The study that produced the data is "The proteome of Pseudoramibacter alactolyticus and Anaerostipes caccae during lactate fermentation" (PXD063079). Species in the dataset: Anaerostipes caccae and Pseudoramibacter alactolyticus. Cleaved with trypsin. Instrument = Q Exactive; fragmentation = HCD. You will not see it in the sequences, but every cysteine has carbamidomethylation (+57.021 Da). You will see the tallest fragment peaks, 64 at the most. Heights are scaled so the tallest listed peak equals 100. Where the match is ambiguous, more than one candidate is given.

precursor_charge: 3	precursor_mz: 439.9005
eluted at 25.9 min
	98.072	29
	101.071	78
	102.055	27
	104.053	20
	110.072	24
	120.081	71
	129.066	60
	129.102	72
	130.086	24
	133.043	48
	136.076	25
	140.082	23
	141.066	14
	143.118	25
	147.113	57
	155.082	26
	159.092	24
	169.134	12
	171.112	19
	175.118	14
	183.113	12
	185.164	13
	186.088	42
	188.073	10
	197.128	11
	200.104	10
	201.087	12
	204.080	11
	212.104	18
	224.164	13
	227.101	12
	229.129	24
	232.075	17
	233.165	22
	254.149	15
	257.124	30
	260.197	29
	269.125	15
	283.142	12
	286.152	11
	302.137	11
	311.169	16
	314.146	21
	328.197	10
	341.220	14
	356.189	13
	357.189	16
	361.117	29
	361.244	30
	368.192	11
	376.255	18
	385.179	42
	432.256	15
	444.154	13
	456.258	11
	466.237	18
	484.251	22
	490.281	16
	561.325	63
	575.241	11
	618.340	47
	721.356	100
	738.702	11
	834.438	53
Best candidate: GAAGGAVLCAETLK (0.99)
Modified residues: only the fixed ones | Formula: C55H96N16O19S | Monoisotopic mass: 1316.6758 Da | Precursor mass error: +2.9 ppm | Bond coverage: 11 of 13 | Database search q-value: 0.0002 | Source protein: Aspartate-semialdehyde dehydrogenase (asd, B0MCE7) | Protein positions: 340-353 | Organism: Anaerostipes caccae | Precursor neutral mass: 1316.680 Da | Order not fixed by the main ion series: G1-A2, A10-E11
Annotation: 147.113: y1; 260.197: y2; 361.244: y3; 561.325: y5; 721.356: y6; 834.438: y7; 129.066: b2; 200.104: b3; 257.124: b4; 314.146: b5; 385.179: b6; 484.251: b7; 129.102: y1-H2O; 130.086: y1-NH3; 466.237: b7-H2O; 101.071: a2; 229.129: a4; 286.152: a5; 357.189: a6; 456.258: a7; 186.088: internal-AGG; 302.137: internal-AET; 341.220: internal-GAVL; 361.117: internal-CAE; 102.055: immonium E; 133.043: immonium C(cam)